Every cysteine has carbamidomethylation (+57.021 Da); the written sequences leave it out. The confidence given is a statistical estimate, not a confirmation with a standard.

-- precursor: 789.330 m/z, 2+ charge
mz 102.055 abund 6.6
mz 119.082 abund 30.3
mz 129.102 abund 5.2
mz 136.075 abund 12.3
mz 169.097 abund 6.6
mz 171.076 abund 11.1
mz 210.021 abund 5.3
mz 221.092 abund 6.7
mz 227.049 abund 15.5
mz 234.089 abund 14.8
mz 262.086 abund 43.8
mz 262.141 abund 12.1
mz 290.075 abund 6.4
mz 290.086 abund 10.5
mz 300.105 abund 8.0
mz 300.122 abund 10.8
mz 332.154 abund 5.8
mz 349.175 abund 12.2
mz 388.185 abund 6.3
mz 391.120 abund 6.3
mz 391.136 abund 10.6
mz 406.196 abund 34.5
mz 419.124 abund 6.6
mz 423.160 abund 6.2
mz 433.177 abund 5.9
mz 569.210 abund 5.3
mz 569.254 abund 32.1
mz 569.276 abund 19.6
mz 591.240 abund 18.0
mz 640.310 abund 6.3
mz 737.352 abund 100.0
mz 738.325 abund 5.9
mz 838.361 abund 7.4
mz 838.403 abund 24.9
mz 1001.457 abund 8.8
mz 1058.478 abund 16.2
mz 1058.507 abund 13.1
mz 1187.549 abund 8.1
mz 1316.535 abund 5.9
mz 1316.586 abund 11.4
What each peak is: 262.141 = y2 +DK, 349.175 = y3 +S, 406.196 = y4 +G, 569.254 = y5 +Y, 640.310 = y6 +A, 737.352 = y7 +P, 838.403 = y8 +T, 1001.457 = y9 +Y, 1058.478 = y10 +G, 1187.549 = y11 +E, 1316.586 = y12 +E, 262.086 = b2 +TC, 391.136 = b3 +E, 1316.535 = b12, 129.102 = y1-18, 332.154 = y3-17, 388.185 = y4-18, 234.089 = a2, 169.097 = int(PA), 221.092 = int(GY), 290.086 = int(CE), 419.124 = int(CEE), 423.160 = int(YGSD), 591.240 = int(PAYGSD), 102.055 = imm. E, 136.075 = imm. Y
Possible sequences:
#1 TCEEGYTPAYGSDK, confident, 99%
Matched intensity: 74%
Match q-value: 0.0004
Protein match: Cathepsin B (ctsb.L, Q7ZWX2)
Position in protein: 211-224
Organism: Xenopus laevis
Order not fixed by the main ion series: T1-C2, D13-K14

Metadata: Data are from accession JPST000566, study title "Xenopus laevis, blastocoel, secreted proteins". Biological source: Xenopus laevis. Proteome analysis of blastocoel fluid from Xenopus laevis embryos to identify secreted proteins, using sensitive nanoLC-MS/MS with miniaturized spray columns. The peptides result from digestion with trypsin.